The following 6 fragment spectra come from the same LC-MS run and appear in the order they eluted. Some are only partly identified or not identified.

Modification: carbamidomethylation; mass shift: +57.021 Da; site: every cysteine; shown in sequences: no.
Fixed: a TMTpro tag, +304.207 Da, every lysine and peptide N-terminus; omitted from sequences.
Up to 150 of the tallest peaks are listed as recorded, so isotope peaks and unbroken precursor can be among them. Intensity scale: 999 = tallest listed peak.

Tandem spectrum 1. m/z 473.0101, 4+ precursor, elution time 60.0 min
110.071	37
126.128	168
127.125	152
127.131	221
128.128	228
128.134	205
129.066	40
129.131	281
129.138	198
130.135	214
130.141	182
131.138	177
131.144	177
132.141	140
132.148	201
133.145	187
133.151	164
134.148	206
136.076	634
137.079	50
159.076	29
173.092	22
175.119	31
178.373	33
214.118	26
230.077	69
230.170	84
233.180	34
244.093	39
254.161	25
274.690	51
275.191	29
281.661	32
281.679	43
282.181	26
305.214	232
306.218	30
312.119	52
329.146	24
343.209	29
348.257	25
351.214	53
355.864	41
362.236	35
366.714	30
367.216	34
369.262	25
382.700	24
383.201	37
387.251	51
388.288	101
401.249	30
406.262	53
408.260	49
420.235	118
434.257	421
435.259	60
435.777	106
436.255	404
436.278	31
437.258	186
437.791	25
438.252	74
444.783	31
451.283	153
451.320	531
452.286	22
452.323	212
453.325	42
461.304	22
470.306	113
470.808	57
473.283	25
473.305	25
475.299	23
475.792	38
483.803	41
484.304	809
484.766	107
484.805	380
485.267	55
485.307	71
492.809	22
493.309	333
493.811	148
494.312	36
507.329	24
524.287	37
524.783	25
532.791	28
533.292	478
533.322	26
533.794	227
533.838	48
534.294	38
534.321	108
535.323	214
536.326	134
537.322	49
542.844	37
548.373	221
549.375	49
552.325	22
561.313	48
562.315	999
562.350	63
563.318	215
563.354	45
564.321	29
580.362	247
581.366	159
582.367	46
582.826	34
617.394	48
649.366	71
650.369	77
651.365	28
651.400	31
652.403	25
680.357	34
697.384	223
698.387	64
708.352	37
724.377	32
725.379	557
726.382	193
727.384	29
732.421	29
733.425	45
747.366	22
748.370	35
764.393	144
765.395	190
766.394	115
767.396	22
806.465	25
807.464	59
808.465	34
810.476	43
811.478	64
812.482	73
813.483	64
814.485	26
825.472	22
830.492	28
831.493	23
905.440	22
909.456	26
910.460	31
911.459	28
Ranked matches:
- EQYVPPRS[Phospho]PK [99%]
Elemental formula: C70[13C]14H136N17[15N]4O25P
Annotated peaks: 562.315 -> b2, 484.304 -> y6-H3PO4(2+), 136.076 -> immonium Y, 725.379 -> b3, 451.320 -> y1, 533.292 -> y6(2+), 434.257 -> b1, 484.805 -> y6-H3PO4(2+) isotope, 129.131 -> reporter ion, 305.214 -> whole tag, 128.128 -> reporter ion, 533.794 -> y6(2+) isotope, 697.384 -> a3, 548.373 -> y2, 127.131 -> reporter ion, 563.318 -> b2 isotope, 130.135 -> reporter ion, 452.323 -> y1 isotope, 134.148 -> reporter ion, 128.134 -> reporter ion, 132.148 -> reporter ion, 129.138 -> reporter ion, 726.382 -> b3 isotope, 133.145 -> reporter ion, 130.141 -> reporter ion, 131.138 -> reporter ion, 131.144 -> reporter ion, 126.128 -> reporter ion, 133.151 -> reporter ion, 127.125 -> reporter ion, 132.141 -> reporter ion, 534.321 -> a2, 484.766 -> y5(2+), 435.777 -> y5-H3PO4(2+), 485.307 -> y6-H3PO4(2+) 2nd isotope, 698.387 -> a3 isotope, 435.259 -> b1 isotope, 485.267 -> y5(2+) isotope, 351.214 -> internal PPR, 406.262 -> a1, 387.251 -> y4-H3PO4(2+), 274.690 -> y2(2+), 137.079 -> immonium Y isotope, 549.375 -> y2 isotope, 617.394 -> y3-H3PO4, 533.838 -> y7-H3PO4(2+), 453.325 -> y1 2nd isotope, 355.864 -> y6(3+), 534.294 -> y6(2+) 2nd isotope, 524.287 -> y6-H2O(2+), 708.352 -> b3-NH3, 582.826 -> y7(2+), 436.278 -> y5-H3PO4(2+) isotope, 306.218 -> whole tag isotope, 275.191 -> y2(2+) isotope, 564.321 -> b2 2nd isotope, 727.384 -> b3 2nd isotope, 254.161 -> internal PR

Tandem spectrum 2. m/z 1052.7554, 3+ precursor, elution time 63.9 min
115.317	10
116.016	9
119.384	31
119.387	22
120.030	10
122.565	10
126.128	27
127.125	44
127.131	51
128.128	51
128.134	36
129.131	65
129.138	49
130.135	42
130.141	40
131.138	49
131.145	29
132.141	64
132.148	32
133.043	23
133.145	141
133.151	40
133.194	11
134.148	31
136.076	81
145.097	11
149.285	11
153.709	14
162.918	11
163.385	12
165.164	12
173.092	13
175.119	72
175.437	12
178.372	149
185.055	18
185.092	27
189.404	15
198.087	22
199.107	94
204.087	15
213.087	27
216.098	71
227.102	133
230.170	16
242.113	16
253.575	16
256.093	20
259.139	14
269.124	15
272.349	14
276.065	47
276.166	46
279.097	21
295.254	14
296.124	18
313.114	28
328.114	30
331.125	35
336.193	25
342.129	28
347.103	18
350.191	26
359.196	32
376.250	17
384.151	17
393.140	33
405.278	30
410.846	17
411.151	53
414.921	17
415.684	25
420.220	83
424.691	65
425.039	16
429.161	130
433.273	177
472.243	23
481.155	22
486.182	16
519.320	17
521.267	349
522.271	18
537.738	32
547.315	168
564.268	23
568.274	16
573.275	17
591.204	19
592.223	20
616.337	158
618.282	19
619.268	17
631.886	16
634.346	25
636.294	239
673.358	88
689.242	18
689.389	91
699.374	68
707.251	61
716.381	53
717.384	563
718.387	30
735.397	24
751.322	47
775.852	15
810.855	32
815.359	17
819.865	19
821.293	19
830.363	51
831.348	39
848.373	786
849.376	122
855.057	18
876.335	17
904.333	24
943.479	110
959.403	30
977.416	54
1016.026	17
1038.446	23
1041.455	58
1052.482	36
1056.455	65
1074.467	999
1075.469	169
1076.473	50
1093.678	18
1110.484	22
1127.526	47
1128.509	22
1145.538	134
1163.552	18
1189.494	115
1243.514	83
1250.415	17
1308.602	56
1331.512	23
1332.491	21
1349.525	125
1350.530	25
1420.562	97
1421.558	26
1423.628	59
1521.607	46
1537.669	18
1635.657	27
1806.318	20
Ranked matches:
- QNST[Phospho]PESDYDNTACDPEPDDTGSTR [80%]
- QNS[Phospho]TPESDYDNTACDPEPDDTGSTR [20%]
Annotated peaks, taking the likeliest candidate: 1074.467 -> y10, 848.373 -> y8, 717.384 -> b4-H3PO4, 521.267 -> y5, 636.294 -> y6, 433.273 -> b1, 1075.469 -> y10 isotope, 547.315 -> b2, 616.337 -> b3-H2O, 133.145 -> reporter ion, 1145.538 -> b8-H3PO4, 227.102 -> internal PE, 429.161 -> internal PESD, 1349.525 -> y12, 849.376 -> y8 isotope, 1189.494 -> y11, 943.479 -> b6-H3PO4, 1420.562 -> y13, 199.107 -> internal PE-CO, 420.220 -> y4, 1243.514 -> b8, 136.076 -> immonium Y, 175.119 -> y1, 216.098 -> internal NT, 424.691 -> y8(2+), 129.131 -> reporter ion, 1056.455 -> y10-H2O, 132.141 -> reporter ion, 707.251 -> internal PESDYD, 1423.628 -> b10-H3PO4, 1041.455 -> b6, 1308.602 -> b9-H3PO4, 977.416 -> y9, 128.128 -> reporter ion, 830.363 -> y8-H2O, 127.131 -> reporter ion, 1076.473 -> y10 2nd isotope, 129.138 -> reporter ion, 131.138 -> reporter ion, 276.065 -> internal CD, 751.322 -> y7, 1521.607 -> b10, 276.166 -> y2, 127.125 -> reporter ion, 130.135 -> reporter ion, 133.151 -> reporter ion, 130.141 -> reporter ion, 831.348 -> y8-NH3, 128.134 -> reporter ion, 331.125 -> internal DNT, 393.140 -> internal YDN, 537.738 -> y10(2+), 132.148 -> reporter ion, 134.148 -> reporter ion, 328.114 -> internal PDD, 959.403 -> y9-H2O, 718.387 -> b4-H3PO4 isotope, 405.278 -> a1, 131.145 -> reporter ion, 313.114 -> internal DNT-H2O, 342.129 -> internal DPE, 126.128 -> reporter ion, 185.092 -> internal DP-CO, 213.087 -> internal DP, 1635.657 -> b11, 1421.558 -> y13 isotope, 415.684 -> y8-H2O(2+), 634.346 -> b3, 1350.530 -> y12 isotope, 133.043 -> immonium C(cam), 1331.512 -> y12-H2O, 198.087 -> internal NT-H2O, 481.155 -> internal SDYD, 1110.484 -> b7-H2O, 279.097 -> internal DY, 1332.491 -> y12-NH3, 592.223 -> internal PESDY, 618.282 -> y6-H2O, 522.271 -> y5 isotope, 1537.669 -> b11-H3PO4, 347.103 -> internal ACD, 519.320 -> a2, 619.268 -> y6-NH3, 815.359 -> b4, 486.182 -> internal PDDTG, 259.139 -> y2-NH3, 173.092 -> internal TA, 145.097 -> internal TA-CO

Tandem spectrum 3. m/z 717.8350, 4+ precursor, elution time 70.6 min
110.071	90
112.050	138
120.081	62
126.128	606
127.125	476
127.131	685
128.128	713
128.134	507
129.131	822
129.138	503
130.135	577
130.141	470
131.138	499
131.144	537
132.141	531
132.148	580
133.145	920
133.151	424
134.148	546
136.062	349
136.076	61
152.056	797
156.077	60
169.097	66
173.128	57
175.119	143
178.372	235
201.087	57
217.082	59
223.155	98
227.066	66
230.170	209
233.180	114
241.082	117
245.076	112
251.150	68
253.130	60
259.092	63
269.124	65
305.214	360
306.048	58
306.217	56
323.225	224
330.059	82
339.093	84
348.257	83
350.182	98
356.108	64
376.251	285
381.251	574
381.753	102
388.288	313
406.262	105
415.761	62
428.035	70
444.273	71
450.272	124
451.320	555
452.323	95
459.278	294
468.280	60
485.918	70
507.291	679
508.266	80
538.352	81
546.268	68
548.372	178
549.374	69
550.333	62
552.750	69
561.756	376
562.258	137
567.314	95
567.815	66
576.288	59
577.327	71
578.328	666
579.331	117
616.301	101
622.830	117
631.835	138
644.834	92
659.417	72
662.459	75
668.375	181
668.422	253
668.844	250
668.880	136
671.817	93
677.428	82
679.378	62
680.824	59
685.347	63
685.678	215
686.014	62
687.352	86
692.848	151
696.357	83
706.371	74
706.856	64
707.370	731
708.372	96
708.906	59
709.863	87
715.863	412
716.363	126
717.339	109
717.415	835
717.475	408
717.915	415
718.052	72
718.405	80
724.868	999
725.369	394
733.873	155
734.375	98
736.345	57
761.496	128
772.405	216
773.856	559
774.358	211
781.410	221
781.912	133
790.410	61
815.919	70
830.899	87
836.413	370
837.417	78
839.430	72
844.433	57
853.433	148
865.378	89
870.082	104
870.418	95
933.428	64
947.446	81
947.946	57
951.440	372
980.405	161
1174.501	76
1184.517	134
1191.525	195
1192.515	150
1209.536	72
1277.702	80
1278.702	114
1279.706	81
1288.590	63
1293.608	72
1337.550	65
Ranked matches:
- AMAEEDNGSIGEETDSS[Phospho]PGRK [95%]
Elemental formula: C101[13C]14H189N28[15N]4O48PS
Annotated peaks: 724.868 -> y11-H3PO4(2+), 133.145 -> reporter ion, 129.131 -> reporter ion, 707.370 -> b4, 128.128 -> reporter ion, 127.131 -> reporter ion, 507.291 -> b2, 578.328 -> b3, 126.128 -> reporter ion, 132.148 -> reporter ion, 130.135 -> reporter ion, 381.251 -> y4(2+), 773.856 -> y11(2+), 451.320 -> y1, 134.148 -> reporter ion, 131.144 -> reporter ion, 132.141 -> reporter ion, 128.134 -> reporter ion, 129.138 -> reporter ion, 131.138 -> reporter ion, 127.125 -> reporter ion, 130.141 -> reporter ion, 133.151 -> reporter ion, 725.369 -> y11-H3PO4(2+) isotope, 951.440 -> b6, 836.413 -> b5, 305.214 -> whole tag, 459.278 -> y6-H3PO4(2+), 376.251 -> b1, 781.410 -> y12-H3PO4(2+), 774.358 -> y11(2+) isotope, 1191.525 -> b9-H2O, 853.433 -> y14-H3PO4(2+), 631.835 -> y9-H3PO4(2+), 781.912 -> y12-H3PO4(2+) isotope, 761.496 -> y4, 241.082 -> internal EE-H2O, 579.331 -> b3 isotope, 245.076 -> internal ED, 381.753 -> y4(2+) isotope, 616.301 -> y8(2+), 708.372 -> b4 isotope, 567.314 -> y8-H3PO4(2+), 452.323 -> y1 isotope, 671.817 -> y9-H2O(2+), 696.357 -> y10-H3PO4(2+), 348.257 -> a1, 508.266 -> y6(2+), 837.417 -> b5 isotope, 1209.536 -> b9, 227.066 -> internal ED-H2O, 567.815 -> y8-H3PO4(2+) isotope, 933.428 -> b6-H2O, 259.092 -> internal EE, 415.761 -> y5-H3PO4(2+), 679.378 -> a4, 550.333 -> a3, 217.082 -> internal TD, 680.824 -> y9(2+), 736.345 -> y10-H2O(2+), 201.087 -> internal AE, 306.217 -> whole tag isotope

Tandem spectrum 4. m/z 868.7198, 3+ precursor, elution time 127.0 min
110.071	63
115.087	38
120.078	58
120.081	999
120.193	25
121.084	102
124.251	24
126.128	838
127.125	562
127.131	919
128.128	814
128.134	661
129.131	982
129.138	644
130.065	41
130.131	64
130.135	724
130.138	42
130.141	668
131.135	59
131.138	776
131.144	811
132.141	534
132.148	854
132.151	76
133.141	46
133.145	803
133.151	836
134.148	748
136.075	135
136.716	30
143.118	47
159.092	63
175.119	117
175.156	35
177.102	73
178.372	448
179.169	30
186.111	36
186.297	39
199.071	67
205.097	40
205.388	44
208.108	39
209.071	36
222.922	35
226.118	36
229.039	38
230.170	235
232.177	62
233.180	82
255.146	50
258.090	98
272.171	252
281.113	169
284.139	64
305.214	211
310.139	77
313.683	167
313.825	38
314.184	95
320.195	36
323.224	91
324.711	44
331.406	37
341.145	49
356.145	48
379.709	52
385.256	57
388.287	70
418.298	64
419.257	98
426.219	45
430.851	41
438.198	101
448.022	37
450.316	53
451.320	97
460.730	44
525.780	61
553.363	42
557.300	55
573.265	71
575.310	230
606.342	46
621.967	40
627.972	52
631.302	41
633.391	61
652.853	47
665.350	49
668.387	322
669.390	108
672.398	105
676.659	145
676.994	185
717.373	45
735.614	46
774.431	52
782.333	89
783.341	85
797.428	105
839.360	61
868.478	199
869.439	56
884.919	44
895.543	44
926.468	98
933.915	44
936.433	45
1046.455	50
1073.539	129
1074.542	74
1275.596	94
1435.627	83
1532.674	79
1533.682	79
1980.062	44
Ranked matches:
- GGSS[Phospho]PSQSPCSDFEEPWLPR [80%]
- GGS[Phospho]SPSQSPCSDFEEPWLPR [10%]
Annotated peaks, taking the likeliest candidate: 120.081 -> immonium F, 129.131 -> reporter ion, 127.131 -> reporter ion, 132.148 -> reporter ion, 126.128 -> reporter ion, 133.151 -> reporter ion, 128.128 -> reporter ion, 131.144 -> reporter ion, 133.145 -> reporter ion, 131.138 -> reporter ion, 134.148 -> reporter ion, 130.135 -> reporter ion, 130.141 -> reporter ion, 128.134 -> reporter ion, 129.138 -> reporter ion, 127.125 -> reporter ion, 132.141 -> reporter ion, 668.387 -> y5, 272.171 -> y2, 575.310 -> b4-H3PO4, 305.214 -> whole tag, 1073.539 -> y8, 175.119 -> y1, 669.390 -> y5 isotope, 797.428 -> y6, 121.084 -> immonium F isotope, 926.468 -> y7, 419.257 -> b2, 1275.596 -> y10, 1435.627 -> y11, 1533.682 -> y12 isotope, 1532.674 -> y12, 132.151 -> reporter ion, 1074.542 -> y8 isotope, 130.131 -> reporter ion, 159.092 -> immonium W, 839.360 -> b6-H2O, 131.135 -> reporter ion, 385.256 -> y3, 255.146 -> y2-NH3, 356.145 -> internal EEP, 133.141 -> reporter ion, 130.138 -> reporter ion

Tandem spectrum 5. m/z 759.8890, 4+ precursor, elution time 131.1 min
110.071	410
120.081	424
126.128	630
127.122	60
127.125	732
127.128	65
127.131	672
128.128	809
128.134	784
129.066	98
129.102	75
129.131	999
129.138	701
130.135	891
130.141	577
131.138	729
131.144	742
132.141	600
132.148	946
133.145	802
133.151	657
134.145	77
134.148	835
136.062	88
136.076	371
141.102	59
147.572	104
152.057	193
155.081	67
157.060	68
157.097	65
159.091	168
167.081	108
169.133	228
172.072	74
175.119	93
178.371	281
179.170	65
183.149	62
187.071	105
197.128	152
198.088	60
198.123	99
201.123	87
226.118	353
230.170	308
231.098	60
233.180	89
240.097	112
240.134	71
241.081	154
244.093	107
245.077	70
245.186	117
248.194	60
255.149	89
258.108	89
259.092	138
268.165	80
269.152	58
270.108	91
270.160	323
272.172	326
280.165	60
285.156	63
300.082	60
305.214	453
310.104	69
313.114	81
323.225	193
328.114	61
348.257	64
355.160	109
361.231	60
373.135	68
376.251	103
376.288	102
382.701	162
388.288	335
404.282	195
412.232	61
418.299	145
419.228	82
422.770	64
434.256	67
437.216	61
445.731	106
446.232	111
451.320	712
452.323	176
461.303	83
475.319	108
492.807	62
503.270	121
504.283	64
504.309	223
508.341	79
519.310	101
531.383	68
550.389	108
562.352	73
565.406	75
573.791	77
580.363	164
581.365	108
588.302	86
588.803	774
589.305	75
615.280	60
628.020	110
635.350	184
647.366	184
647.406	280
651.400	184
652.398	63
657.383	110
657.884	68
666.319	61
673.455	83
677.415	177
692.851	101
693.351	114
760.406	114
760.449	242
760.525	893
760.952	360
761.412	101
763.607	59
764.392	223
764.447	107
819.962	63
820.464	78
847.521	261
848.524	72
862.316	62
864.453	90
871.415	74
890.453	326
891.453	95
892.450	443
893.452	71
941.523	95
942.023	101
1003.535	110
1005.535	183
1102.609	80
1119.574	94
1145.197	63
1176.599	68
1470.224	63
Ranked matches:
- VDQNELVS[Phospho]ASESQTGFLPVAEK [45%]
- VDQNELVSAS[Phospho]ESQTGFLPVAEK [20%]
- VDQNELVSASES[Phospho]QTGFLPVAEK [15%]
- VDQNELVSASESQT[Phospho]GFLPVAEK [5%]
Annotated peaks, taking the likeliest candidate: 129.131 -> reporter ion, 132.148 -> reporter ion, 130.135 -> reporter ion, 134.148 -> reporter ion, 128.128 -> reporter ion, 133.145 -> reporter ion, 128.134 -> reporter ion, 131.144 -> reporter ion, 127.125 -> reporter ion, 131.138 -> reporter ion, 451.320 -> y1, 129.138 -> reporter ion, 127.131 -> reporter ion, 133.151 -> reporter ion, 126.128 -> reporter ion, 132.141 -> reporter ion, 130.141 -> reporter ion, 305.214 -> whole tag, 120.081 -> immonium F, 890.453 -> b5, 847.521 -> y5, 404.282 -> b1, 651.400 -> y3, 647.366 -> b3, 452.323 -> y1 isotope, 580.363 -> y2, 1003.535 -> b6, 581.365 -> y2 isotope, 376.288 -> a1, 519.310 -> b2, 891.453 -> b5 isotope, 1102.609 -> b7, 134.145 -> reporter ion, 562.352 -> y2-H2O, 848.524 -> y5 isotope, 127.128 -> reporter ion, 652.398 -> y3 isotope, 127.122 -> reporter ion

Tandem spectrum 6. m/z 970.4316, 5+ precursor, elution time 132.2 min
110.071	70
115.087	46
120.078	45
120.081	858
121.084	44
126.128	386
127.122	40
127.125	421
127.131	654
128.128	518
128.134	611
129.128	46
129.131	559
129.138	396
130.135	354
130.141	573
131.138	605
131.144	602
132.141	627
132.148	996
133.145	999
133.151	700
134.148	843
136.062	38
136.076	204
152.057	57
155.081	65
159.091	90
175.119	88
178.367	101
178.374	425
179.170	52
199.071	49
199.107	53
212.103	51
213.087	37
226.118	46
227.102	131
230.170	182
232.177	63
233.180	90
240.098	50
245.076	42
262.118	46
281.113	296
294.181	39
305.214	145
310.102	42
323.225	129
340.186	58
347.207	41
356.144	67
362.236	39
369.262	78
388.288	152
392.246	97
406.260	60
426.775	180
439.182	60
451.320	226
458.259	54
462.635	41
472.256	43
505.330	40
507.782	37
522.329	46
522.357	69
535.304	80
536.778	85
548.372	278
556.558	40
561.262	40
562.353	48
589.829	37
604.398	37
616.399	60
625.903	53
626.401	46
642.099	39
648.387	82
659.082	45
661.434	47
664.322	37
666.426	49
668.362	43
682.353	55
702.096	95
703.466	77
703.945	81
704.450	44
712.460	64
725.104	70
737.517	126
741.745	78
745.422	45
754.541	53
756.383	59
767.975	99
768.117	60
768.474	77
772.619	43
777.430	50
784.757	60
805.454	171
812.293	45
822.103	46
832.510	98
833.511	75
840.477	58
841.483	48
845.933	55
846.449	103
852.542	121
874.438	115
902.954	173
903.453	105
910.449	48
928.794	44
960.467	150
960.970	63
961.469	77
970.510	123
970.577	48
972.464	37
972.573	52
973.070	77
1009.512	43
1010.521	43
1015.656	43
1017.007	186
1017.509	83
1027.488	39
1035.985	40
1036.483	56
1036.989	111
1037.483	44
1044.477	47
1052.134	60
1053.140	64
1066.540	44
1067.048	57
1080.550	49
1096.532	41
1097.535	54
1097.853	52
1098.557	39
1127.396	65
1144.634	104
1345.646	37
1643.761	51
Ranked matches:
- TELES[Phospho]PEESGPPEDEEDAEDFVIDGGPEEAAAKEEEQR [90%]
Elemental formula: C188[13C]14H310N45[15N]4O86P
Annotated peaks: 133.145 -> reporter ion, 132.148 -> reporter ion, 120.081 -> immonium F, 134.148 -> reporter ion, 133.151 -> reporter ion, 127.131 -> reporter ion, 132.141 -> reporter ion, 128.134 -> reporter ion, 131.138 -> reporter ion, 131.144 -> reporter ion, 130.141 -> reporter ion, 129.131 -> reporter ion, 128.128 -> reporter ion, 127.125 -> reporter ion, 129.138 -> reporter ion, 126.128 -> reporter ion, 130.135 -> reporter ion, 1017.007 -> y16(2+), 902.954 -> y14(2+), 960.467 -> y15(2+), 305.214 -> whole tag, 874.438 -> y13(2+), 903.453 -> y14(2+) isotope, 846.449 -> b5-H3PO4, 175.119 -> y1, 1017.509 -> y16(2+) isotope, 648.387 -> b3, 535.304 -> b2, 961.469 -> y15(2+) 2nd isotope, 356.144 -> internal PEE, 960.970 -> y15(2+) isotope, 406.260 -> b1, 439.182 -> internal PPED, 1067.048 -> y17(2+) isotope, 845.933 -> y12(2+), 212.103 -> internal GGP, 777.430 -> b4, 129.128 -> reporter ion, 121.084 -> immonium F isotope, 1066.540 -> y17(2+), 668.362 -> y9(2+), 127.122 -> reporter ion, 561.262 -> y4, 1345.646 -> b10-H3PO4

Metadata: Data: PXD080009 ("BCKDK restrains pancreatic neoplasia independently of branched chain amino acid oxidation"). Sample origin: Mus musculus. Mouse pancreas tissue from a KRAS G12D PanIN model was analysed to study the role of BCKDK and BCKDH complex loss in pancreatic neoplasia. Phosphopeptides were enriched and quantified with TMT 16-plex labelling. Pancreas ground under liquid nitrogen, lysed with SDC, S-trap tryptic digestion, TMTpro 16-plex labelling, Fe-NTA phosphopeptide enrichment, nanoLC Orbitrap Fusion Lumos with FAIMS, DDA hrMS2. Experimental condition: material: pancreas tissue; extract: phosphopeptide enrichment (Fe-NTA). Proteins were proteolysed with trypsin. MS2 spectra: HCD, acquired on Orbitrap Fusion Lumos.